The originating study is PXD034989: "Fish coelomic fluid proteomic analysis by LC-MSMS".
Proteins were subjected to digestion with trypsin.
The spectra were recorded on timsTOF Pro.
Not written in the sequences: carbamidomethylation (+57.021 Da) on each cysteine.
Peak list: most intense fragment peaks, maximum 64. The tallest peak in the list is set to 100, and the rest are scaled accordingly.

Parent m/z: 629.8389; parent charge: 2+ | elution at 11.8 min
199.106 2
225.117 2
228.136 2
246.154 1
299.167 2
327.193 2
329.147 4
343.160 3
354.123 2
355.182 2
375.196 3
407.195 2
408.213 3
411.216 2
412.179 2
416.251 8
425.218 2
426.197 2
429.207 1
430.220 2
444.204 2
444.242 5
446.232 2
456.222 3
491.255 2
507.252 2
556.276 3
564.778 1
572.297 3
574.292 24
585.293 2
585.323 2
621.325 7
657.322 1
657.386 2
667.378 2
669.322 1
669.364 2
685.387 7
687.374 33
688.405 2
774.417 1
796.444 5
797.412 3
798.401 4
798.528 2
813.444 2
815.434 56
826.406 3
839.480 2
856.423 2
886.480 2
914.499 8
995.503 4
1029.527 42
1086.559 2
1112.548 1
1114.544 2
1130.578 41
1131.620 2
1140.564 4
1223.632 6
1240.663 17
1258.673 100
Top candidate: KTDVQLQAEAR
Match probability: 90%
Alternatives: KTDTQPSKPTR [5%]
Theoretical neutral mass: 1257.6677 Da; Error: -3.5 ppm; Measured neutral mass: 1257.663 Da; Stretches of unproven order: A10-R11
Matched peaks, assuming the first: 1258.673 -> prec | 815.434 -> y7 | 1029.527 -> y9 | 1130.578 -> y10 | 687.374 -> y6 | 574.292 -> y5 | 914.499 -> y8 | 621.325 -> prec-NH3 2+ | 685.387 -> b6 | 444.242 -> b4 | 798.401 -> y7-NH3 | 995.503 -> b9-H2O | 343.160 -> internal-DVQ | 556.276 -> y5-H2O | 572.297 -> b5 | 797.412 -> y7-H2O | 375.196 -> y3 | 446.232 -> y4 | 813.444 -> b7 | 657.386 -> a6 | 444.204 -> internal-TDVQ | 669.364 -> y6-H2O | 667.378 -> b6-H2O | 429.207 -> y4-NH3 | 246.154 -> y2